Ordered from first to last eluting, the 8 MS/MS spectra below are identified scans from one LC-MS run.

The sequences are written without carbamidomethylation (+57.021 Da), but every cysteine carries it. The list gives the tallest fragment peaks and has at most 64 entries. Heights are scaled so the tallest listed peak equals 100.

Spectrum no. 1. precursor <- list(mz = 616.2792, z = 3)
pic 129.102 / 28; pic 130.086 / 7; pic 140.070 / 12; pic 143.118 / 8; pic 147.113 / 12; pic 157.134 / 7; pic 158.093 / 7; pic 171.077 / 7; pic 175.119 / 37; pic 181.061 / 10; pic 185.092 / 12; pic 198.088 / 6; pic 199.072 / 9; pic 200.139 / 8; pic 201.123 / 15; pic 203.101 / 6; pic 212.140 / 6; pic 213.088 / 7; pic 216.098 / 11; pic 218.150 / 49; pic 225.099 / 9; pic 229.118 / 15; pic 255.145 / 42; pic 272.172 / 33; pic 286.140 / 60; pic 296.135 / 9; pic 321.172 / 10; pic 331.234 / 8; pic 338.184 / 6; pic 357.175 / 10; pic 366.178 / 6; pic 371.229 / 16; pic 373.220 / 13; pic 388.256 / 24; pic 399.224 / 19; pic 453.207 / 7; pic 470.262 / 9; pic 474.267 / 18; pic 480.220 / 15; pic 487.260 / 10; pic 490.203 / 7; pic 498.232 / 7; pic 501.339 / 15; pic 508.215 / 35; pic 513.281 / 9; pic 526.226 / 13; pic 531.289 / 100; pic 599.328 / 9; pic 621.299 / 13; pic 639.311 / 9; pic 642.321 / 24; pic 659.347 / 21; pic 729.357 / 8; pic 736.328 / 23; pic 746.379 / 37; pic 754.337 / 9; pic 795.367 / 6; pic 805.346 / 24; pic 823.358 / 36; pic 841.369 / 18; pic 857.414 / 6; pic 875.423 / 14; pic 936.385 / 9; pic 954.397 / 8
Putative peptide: ETASHIDSMESQGTTPR (almost certain)
Calculated monoisotopic mass: 1845.8163 Da
Matched intensity: 62%
Annotated peaks: 158.093 [y1-NH3+], 175.119 [y1+], 198.088 [internal SQ-H2O], 201.123 [internal ID-CO], 203.101 [a2+], 213.088 [b2-H2O+], 216.098 [internal SQ], 225.099 [internal SH], 229.118 [internal ID], 255.145 [y2-NH3+], 272.172 [y2+], 296.135 [internal ASH], 321.172 [y6-H2O++], 338.184 [internal SHI], 357.175 [internal GTTP], 366.178 [internal HID], 373.220 [y3+], 453.207 [internal SHID], 474.267 [y4+], 498.232 [a5+], 508.215 [b5-H2O+], 513.281 [y5-H2O+], 526.226 [b5+], 531.289 [y5+], 621.299 [b6-H2O+], 639.311 [b6+], 642.321 [y6-NH3+], 659.347 [y6+], 729.357 [y7-NH3+], 736.328 [b7-H2O+], 746.379 [y7+], 754.337 [b7+], 823.358 [b8-H2O+], 841.369 [b8+], 857.414 [y8-H2O+], 875.423 [y8+], 954.397 [b9-H2O+]

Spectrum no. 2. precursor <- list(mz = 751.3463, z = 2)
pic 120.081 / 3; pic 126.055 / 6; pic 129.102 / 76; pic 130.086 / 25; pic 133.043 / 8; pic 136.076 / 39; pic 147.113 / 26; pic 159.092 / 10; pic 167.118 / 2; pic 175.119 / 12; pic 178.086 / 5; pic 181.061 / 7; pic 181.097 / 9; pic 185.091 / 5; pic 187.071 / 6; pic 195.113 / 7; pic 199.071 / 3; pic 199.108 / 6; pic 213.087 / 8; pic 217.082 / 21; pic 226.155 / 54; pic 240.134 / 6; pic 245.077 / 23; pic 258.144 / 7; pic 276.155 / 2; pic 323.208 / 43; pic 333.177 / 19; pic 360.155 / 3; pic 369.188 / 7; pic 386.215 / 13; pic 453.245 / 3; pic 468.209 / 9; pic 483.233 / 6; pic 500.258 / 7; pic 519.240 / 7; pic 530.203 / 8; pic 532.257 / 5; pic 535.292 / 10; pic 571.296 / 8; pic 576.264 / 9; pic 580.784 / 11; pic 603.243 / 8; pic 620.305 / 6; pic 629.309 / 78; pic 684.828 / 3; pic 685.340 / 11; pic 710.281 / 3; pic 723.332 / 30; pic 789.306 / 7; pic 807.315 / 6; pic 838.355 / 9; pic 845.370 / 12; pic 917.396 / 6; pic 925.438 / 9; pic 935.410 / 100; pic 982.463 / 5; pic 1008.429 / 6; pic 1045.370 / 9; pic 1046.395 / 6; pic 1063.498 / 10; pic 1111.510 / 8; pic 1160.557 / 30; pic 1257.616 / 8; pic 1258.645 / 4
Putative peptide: DEPPKPDFGGEGEK (almost certain)
Calculated monoisotopic mass: 1500.6733 Da
Matched intensity: 72%
Annotated peaks: 120.081 [imm. F], 129.102 [y1-H2O+], 130.086 [y1-NH3+], 147.113 [y1+], 167.118 [internal PP-CO], 185.091 [internal PD-CO], 187.071 [internal GE], 195.113 [internal PP], 213.087 [internal PD], 217.082 [a2+], 226.155 [internal PK], 245.077 [b2+], 258.144 [y2-H2O+], 276.155 [y2+], 323.208 [internal PPK], 333.177 [y3+], 360.155 [internal PDF], 468.209 [y9++], 519.240 [y5+], 532.257 [y10++], 576.264 [y6+], 580.784 [y11++], 603.243 [internal PDFGGE], 620.305 [y12-H2O++], 629.309 [y12++], 684.828 [y13-H2O++], 723.332 [y7+], 838.355 [y8+], 917.396 [y9-H2O+], 935.410 [y9+], 1063.498 [y10+], 1160.557 [y11+], 1257.616 [y12+]

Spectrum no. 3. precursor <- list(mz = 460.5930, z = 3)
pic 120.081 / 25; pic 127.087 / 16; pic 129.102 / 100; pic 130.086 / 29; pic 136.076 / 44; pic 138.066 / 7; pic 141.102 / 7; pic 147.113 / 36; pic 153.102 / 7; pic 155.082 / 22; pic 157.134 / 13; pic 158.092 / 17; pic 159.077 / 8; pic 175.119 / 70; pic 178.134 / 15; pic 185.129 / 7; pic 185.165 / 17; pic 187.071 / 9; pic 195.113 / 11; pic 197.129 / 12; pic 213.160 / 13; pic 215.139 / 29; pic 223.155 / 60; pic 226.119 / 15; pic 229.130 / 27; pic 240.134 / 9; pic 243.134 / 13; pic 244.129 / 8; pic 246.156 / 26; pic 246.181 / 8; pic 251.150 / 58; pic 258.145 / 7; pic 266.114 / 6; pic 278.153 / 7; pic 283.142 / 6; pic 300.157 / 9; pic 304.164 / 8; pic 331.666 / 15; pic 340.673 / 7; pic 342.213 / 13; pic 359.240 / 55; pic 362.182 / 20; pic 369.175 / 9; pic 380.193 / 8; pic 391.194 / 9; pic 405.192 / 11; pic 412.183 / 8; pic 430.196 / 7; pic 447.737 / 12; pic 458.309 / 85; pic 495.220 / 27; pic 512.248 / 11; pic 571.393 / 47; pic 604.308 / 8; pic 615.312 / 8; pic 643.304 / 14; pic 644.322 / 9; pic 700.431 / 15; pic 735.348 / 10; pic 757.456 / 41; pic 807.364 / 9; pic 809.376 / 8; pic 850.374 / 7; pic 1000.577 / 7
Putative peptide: HLEDKGEIVIAR (almost certain)
Calculated monoisotopic mass: 1378.7569 Da
Matched intensity: 55%
Annotated peaks: 157.134 [internal IA-CO], 158.092 [y1-NH3+], 159.077 [internal GE-CO], 175.119 [y1+], 185.129 [internal IA], 185.165 [internal IV-CO], 187.071 [internal GE], 213.160 [internal IV], 223.155 [a2+], 229.130 [y2-NH3+], 244.129 [internal DK], 246.156 [y2+], 251.150 [b2+], 331.666 [b6-H2O++], 340.673 [b6++], 342.213 [y3-NH3+], 359.240 [y3+], 362.182 [b3-H2O+], 380.193 [b3+], 405.192 [b7++], 430.196 [internal EDKG], 458.309 [y4+], 495.220 [b4+], 571.393 [y5+], 700.431 [y6+], 757.456 [y7+], 809.376 [b7+], 1000.577 [y9+]
Another precursor seems to contribute: IEGPMDMGDREK, 3+, precursor 459.88. Ions: 147.113 [y1+], 243.134 [b2+], 300.157 [b3+], 604.308 [y5+], 735.348 [y6+], 850.374 [y7+]

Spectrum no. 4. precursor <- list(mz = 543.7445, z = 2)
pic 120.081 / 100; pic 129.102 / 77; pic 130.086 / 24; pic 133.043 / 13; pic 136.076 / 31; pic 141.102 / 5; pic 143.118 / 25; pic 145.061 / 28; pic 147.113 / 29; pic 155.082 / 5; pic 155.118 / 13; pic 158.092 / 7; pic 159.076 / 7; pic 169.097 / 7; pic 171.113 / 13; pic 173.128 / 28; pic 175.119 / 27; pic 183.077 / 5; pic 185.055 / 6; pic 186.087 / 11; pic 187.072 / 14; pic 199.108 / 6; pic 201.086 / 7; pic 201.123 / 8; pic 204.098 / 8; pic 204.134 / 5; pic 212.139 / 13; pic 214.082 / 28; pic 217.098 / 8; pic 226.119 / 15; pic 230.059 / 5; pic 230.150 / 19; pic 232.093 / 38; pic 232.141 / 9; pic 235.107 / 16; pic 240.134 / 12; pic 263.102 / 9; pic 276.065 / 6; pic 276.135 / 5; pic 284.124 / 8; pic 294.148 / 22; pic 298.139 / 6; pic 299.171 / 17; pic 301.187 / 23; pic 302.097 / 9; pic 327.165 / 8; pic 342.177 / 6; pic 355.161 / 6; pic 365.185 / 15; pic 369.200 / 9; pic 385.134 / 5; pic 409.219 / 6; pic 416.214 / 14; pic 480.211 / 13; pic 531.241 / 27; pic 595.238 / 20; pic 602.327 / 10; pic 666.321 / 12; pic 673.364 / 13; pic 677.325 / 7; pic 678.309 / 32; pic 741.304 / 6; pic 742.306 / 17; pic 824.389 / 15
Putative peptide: FDGTGAEFSR (highly likely)
Calculated monoisotopic mass: 1085.4778 Da
Matched intensity: 19%
Annotated peaks: 120.081 [imm. F], 158.092 [y1-NH3+], 175.119 [y1+], 235.107 [a2+], 263.102 [b2+], 409.219 [y3+], 666.321 [y6+], 824.389 [y8+]

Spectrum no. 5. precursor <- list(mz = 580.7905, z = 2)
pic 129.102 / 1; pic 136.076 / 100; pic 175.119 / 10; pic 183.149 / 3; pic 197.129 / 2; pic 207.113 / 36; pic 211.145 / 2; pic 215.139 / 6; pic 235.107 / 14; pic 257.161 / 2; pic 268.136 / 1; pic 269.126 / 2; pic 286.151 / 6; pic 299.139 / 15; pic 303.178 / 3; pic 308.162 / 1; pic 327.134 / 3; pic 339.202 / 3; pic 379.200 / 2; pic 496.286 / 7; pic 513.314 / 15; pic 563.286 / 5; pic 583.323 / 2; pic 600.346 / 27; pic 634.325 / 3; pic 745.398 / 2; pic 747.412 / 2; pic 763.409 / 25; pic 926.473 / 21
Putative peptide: AYYYSPLQR (almost certain)
Calculated monoisotopic mass: 1159.5662 Da
Matched intensity: 92%
Annotated peaks: 136.076 [imm. Y], 175.119 [y1+], 183.149 [internal PL-CO], 207.113 [a2+], 211.145 [internal PL], 235.107 [b2+], 257.161 [y4++], 286.151 [y2-NH3+], 299.139 [internal YY-CO], 303.178 [y2+], 327.134 [internal YY], 339.202 [internal PLQ], 496.286 [y4-NH3+], 513.314 [y4+], 583.323 [y5-NH3+], 600.346 [y5+], 745.398 [y6-H2O+], 763.409 [y6+], 926.473 [y7+]
Another precursor seems to contribute: EITALAPSTMK, 2+, precursor 581.32. Ions: 379.200 [y3+], 563.286 [y5+], 634.325 [y6+], 747.412 [y7+]

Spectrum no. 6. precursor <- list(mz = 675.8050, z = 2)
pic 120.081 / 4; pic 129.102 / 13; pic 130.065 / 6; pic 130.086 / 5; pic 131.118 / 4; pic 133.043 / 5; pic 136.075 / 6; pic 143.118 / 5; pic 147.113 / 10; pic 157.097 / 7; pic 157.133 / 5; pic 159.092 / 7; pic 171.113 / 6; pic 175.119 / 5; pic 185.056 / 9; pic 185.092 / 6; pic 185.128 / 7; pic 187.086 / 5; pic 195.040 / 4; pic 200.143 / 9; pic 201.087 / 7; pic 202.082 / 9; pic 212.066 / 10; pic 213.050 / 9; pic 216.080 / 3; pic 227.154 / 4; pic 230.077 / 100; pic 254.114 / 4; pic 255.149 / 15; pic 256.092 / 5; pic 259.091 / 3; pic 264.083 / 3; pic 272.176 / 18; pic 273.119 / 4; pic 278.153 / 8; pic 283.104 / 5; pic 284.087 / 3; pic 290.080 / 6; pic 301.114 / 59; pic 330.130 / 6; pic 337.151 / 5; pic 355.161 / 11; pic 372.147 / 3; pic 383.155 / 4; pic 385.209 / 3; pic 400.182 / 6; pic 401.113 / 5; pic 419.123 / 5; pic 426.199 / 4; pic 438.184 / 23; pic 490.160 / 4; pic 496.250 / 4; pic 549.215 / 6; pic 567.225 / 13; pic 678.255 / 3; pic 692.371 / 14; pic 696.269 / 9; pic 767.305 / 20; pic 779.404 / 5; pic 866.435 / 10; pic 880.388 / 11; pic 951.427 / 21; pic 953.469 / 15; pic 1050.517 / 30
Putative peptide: DNAVALAEECMK (almost certain)
Calculated monoisotopic mass: 1349.5955 Da
Matched intensity: 65%
Annotated peaks: 129.102 [y1-H2O+], 130.086 [y1-NH3+], 133.043 [imm. C(cam)], 143.118 [internal AV-CO], 147.113 [y1+], 157.133 [internal AL-CO], 171.113 [internal AV], 185.128 [internal AL], 201.087 [internal AE], 202.082 [a2+], 212.066 [b2-H2O+], 213.050 [b2-NH3+], 230.077 [b2+], 259.091 [internal EE], 273.119 [a3+], 278.153 [y2+], 283.104 [b3-H2O+], 284.087 [b3-NH3+], 290.080 [internal EC], 301.114 [b3+], 330.130 [internal AEE], 383.155 [b4-NH3+], 385.209 [internal ALAE], 400.182 [b4+], 401.113 [internal EEC-H2O], 419.123 [internal EEC], 438.184 [y3+], 490.160 [internal AEEC], 549.215 [y4-H2O+], 567.225 [y4+], 678.255 [y5-H2O+], 696.269 [y5+], 767.305 [y6+], 880.388 [y7+], 951.427 [y8+]

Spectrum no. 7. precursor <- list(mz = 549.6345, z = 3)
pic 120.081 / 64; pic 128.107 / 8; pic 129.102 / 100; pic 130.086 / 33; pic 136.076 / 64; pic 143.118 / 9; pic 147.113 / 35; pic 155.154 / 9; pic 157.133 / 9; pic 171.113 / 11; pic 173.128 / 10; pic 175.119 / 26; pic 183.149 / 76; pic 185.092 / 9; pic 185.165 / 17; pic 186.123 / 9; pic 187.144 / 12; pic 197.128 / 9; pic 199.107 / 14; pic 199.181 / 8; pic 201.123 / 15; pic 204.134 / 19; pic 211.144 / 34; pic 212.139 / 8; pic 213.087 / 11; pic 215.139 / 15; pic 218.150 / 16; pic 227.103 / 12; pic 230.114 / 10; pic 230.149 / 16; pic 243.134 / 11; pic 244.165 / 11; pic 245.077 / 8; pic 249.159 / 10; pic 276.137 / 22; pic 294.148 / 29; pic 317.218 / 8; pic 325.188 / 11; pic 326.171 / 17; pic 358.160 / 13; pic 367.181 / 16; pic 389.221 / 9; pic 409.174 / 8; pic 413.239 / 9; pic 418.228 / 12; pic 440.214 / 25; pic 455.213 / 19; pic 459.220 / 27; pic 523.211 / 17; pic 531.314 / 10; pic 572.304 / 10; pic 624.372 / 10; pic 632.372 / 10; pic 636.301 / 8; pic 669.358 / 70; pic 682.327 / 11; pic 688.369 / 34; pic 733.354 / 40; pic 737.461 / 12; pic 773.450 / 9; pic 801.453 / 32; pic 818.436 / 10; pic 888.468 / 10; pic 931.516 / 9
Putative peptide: M(ox)KLELGIIPINDM(ox)K (almost certain)
Calculated monoisotopic mass: 1645.8783 Da
Matched intensity: 44%
Annotated peaks: 129.102 [y1-H2O+], 130.086 [y1-NH3+], 147.113 [y1+], 212.139 [b2-CH4SO+], 230.149 [y2-CH4SO+], 276.137 [b2+], 294.148 [y2+], 325.188 [internal PIN], 367.181 [y6++], 389.221 [b3+], 409.174 [y3+], 413.239 [internal LELG], 440.214 [internal PIND], 459.220 [y4-CH4SO+], 572.304 [y5-CH4SO+], 624.372 [b6-CH4SO+], 636.301 [y5+], 669.358 [y6-CH4SO+], 688.369 [b6+], 733.354 [y6+], 801.453 [b7+]

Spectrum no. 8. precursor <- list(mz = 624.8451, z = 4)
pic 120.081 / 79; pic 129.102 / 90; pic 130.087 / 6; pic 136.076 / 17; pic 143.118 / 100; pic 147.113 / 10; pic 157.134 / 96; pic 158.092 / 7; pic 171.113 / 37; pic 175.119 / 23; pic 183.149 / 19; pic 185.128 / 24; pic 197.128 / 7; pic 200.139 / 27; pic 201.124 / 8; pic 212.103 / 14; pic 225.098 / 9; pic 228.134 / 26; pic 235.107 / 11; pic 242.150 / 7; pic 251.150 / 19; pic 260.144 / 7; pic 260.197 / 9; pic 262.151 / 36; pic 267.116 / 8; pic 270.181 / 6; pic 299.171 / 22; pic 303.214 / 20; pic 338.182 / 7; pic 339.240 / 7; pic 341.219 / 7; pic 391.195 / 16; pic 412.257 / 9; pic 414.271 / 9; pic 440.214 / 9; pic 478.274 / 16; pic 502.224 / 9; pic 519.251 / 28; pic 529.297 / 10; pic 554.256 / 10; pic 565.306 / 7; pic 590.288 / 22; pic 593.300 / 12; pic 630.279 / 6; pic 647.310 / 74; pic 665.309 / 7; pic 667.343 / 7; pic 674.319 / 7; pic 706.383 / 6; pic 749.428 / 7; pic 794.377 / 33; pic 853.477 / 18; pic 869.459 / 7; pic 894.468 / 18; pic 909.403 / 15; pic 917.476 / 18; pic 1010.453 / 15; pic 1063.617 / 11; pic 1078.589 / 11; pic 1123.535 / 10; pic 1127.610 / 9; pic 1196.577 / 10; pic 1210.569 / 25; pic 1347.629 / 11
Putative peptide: GLADLKDGVQLMKPIPNLDAM(ox)LK (highly likely)
Calculated monoisotopic mass: 2495.3492 Da
Matched intensity: 30%
Annotated peaks: 129.102 [y1-H2O+], 130.087 [y1-NH3+], 143.118 [a2+], 147.113 [y1+], 171.113 [b2+], 242.150 [b3+], 260.197 [y2+], 414.271 [y4-CH4SO+], 478.274 [y4+], 529.297 [y5-CH4SO+], 593.300 [y5+], 706.383 [y6+], 853.477 [y8-CH4SO+], 917.476 [y8+], 1063.617 [y10-CH4SO+], 1127.610 [y10+]

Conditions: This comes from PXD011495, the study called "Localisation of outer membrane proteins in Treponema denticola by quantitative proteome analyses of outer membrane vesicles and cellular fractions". The analysed material came from Treponema denticola ATCC 35405. Experimental condition: strain: ATCC 35405. Digestion protease: trypsin. The spectra were recorded on Q Exactive.